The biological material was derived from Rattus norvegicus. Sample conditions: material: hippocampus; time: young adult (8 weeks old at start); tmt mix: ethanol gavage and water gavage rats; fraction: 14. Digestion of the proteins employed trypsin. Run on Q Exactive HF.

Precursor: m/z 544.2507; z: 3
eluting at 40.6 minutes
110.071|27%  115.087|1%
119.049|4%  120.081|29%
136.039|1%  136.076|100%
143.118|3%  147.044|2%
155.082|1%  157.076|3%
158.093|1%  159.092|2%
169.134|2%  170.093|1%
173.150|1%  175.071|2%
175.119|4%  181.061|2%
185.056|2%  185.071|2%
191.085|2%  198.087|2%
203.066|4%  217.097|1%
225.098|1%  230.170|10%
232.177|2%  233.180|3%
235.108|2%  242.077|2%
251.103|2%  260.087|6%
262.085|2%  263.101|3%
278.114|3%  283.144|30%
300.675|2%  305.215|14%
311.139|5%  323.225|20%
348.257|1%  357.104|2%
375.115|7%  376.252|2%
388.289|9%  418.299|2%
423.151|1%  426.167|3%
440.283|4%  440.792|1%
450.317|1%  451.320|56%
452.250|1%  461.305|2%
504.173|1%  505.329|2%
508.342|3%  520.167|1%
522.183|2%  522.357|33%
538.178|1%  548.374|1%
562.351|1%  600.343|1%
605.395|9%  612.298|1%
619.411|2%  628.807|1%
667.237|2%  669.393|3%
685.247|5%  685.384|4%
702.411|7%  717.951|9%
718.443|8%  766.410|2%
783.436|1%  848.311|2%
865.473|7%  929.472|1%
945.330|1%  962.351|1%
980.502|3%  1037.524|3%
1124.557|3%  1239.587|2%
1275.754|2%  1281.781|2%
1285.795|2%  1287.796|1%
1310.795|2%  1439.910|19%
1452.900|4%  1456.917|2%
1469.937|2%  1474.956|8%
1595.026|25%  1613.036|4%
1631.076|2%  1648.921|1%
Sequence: YFDSGDYNM(ox)AK(tmtpro)
Confidence: 0.99
PTMs: oxidation on M9 and a TMTpro tag on K11
Elemental formula: C66[13C]7H104N14[15N]2O24S
Monoisotopic mass: 1629.7306 Da
Precursor error: -0.2 ppm
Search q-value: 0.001
Order not fixed by the main ion series: Y1-F2, S4-D6
Peak identities:
- Imm-Y, 136.076
- y1, 451.320
- y2, 522.357
- a2, 283.144
- Imm-F, 120.081
- whole tag, 305.215
- y3-CH4SO, 605.395
- int. DSGD, 375.115
- int. DSG, 260.087
- b2, 311.139
- b6, 685.247
- int. DS, 203.066
- y3, 669.393
- b3, 426.167
- int. YN, 278.114
- int. FD, 263.101
- y2-NH3, 505.329
- int. DS-CO, 175.071
- int. DSG-H2O, 242.077
- int. DS-H2O, 185.056
- int. NM(ox), 262.085
- b7, 848.311
- y4-NH3, 766.410
- int. FD-CO, 235.108
- b6-H2O, 667.237
- b8, 962.351
- int. SGDY, 423.151
- y5-NH3, 929.472
- y4, 783.436
- b8-NH3, 945.330